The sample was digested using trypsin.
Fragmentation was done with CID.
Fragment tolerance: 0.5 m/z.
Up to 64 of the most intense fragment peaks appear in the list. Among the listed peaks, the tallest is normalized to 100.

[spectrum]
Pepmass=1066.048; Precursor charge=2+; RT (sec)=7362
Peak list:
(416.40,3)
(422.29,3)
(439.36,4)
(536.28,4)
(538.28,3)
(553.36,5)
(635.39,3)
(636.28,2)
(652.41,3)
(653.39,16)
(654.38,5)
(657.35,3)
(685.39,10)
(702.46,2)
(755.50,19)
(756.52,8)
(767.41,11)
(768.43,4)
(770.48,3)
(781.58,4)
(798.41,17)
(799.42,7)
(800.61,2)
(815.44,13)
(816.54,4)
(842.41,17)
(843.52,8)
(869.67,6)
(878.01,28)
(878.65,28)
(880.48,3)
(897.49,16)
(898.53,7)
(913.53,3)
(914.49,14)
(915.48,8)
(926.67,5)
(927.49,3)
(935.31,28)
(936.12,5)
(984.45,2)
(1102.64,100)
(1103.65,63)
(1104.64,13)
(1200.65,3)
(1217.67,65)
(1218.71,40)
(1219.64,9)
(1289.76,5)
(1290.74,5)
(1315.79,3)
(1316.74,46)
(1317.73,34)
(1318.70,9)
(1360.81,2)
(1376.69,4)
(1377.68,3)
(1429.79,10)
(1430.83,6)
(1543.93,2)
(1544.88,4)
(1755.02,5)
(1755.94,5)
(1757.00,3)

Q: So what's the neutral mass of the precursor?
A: The expression (m/z − 1.00728) × 2 evaluates to 2130.081 Da.

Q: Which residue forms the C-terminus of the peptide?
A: Arginine, R.

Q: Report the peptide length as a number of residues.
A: It contains 19 residues.

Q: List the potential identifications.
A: YVNPNNIVDPYSPLELAGR (0.99)

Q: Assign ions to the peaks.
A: y4 = 416.40, b6-NH3 = 685.39, b6 = 702.46, y7 = 755.50, y7+i = 756.52, b7-NH3 = 798.41, b7-NH3+i = 799.42, b7 = 815.44, b7+i = 816.54, y8 = 842.41, y8+i = 843.52, y16(2+) = 878.01, b8-NH3 = 897.49, b8-NH3+i = 898.53, b8 = 914.49, b8+i = 915.48, y17(2+) = 935.31, y10 = 1102.64, y10+i = 1103.65, y11-NH3 = 1200.65, y11 = 1217.67, y11+i = 1218.71, b11 = 1289.76, b11+i = 1290.74, y12 = 1316.74, y12+i = 1317.73, b12 = 1376.69, b12+i = 1377.68, y13 = 1429.79, y13+i = 1430.83, y14 = 1543.93, y16 = 1755.02, y16+i = 1755.94

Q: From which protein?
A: cytochrome-c oxidase (B9G79_06255, A0A1Z3N6X3, Bdellovibrio bacteriovorus), residues 524 to 542.